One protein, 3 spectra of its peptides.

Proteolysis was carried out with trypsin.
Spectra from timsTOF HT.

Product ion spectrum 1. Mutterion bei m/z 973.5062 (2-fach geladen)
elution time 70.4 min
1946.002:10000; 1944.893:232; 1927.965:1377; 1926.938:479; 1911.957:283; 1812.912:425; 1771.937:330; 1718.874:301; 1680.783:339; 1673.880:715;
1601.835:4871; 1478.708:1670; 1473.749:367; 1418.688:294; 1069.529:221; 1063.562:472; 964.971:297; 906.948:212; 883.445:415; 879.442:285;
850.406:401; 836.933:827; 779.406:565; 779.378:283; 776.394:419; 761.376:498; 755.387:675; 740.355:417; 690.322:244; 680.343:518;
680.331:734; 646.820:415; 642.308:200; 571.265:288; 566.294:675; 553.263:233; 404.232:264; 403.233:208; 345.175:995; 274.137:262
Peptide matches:
1) SSVAPEAIQNAVVNYAQGK [very high]
Marked peaks:
* 274.14 = b3
* 345.18 = b4
* 403.23 = y4
* 553.26 = b6-H2O
* 566.29 = y5
* 571.27 = b6
* 642.31 = b7
* 680.33 = y6
* 755.39 = b8
* 779.41 = y7
* 836.93 = y16++
* 883.45 = b9
* 964.97 = parent-NH3++
* 1063.56 = y10
* 1601.84 = y15
* 1771.94 = y17
* 1946.00 = parent

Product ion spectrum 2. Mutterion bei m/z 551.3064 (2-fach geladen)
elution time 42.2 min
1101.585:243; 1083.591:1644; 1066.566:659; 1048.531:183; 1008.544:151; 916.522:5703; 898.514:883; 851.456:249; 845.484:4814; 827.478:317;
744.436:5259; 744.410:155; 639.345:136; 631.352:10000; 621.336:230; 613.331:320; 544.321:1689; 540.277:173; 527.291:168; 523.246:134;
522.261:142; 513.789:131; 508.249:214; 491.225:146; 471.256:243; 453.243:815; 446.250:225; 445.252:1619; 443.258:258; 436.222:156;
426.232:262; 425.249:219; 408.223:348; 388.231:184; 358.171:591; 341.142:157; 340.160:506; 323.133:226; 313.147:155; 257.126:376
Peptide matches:
1) GQATISVGNVR [very high]
Marked peaks:
* 257.13 = b3
* 340.16 = b4-H2O
* 341.14 = b4-NH3
* 358.17 = b4
* 388.23 = y3
* 443.26 = a5
* 445.25 = y4
* 453.24 = b5-H2O
* 471.26 = b5
* 513.79 = y10-H2O++
* 527.29 = y5-NH3
* 540.28 = b6-H2O
* 544.32 = y5
* 631.35 = y6
* 639.35 = b7-H2O
* 744.44 = y7
* 827.48 = y8-H2O
* 845.48 = y8
* 898.51 = y9-H2O
* 916.52 = y9

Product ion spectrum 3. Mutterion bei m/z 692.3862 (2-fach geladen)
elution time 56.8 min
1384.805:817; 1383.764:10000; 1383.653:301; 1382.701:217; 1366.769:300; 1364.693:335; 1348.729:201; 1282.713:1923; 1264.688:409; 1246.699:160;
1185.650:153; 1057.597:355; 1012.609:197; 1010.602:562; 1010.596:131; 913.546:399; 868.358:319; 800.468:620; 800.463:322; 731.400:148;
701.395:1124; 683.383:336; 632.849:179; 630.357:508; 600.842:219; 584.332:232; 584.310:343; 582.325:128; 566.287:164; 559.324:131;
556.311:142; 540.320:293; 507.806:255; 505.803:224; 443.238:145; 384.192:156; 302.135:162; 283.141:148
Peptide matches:
1) TPQGSLVAAEAIAR [very high]
Marked peaks:
* 283.14 = int PQG
* 384.19 = b4
* 556.31 = a6
* 559.32 = y5
* 566.29 = b6-H2O
* 582.33 = int PQGSLV
* 584.31 = b6
* 584.33 = y12-H2O++
* 630.36 = y6
* 632.85 = y13-H2O++
* 683.38 = b7
* 701.40 = y7
* 800.46 = y8
* 913.55 = y9
* 1057.60 = y11
* 1185.65 = y12
* 1264.69 = y13-H2O
* 1282.71 = y13
* 1383.76 = parent

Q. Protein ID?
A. Baseplate protein J-like barrel domain-containing protein (A0A6M4B7M4, Pseudomonas phage).

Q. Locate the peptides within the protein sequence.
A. TPQGSLVAAEAIAR (42-55), SSVAPEAIQNAVVNYAQGK (324-342), GQATISVGNVR (403-413).

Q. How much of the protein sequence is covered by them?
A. 44 of 417 residues, which is 11%.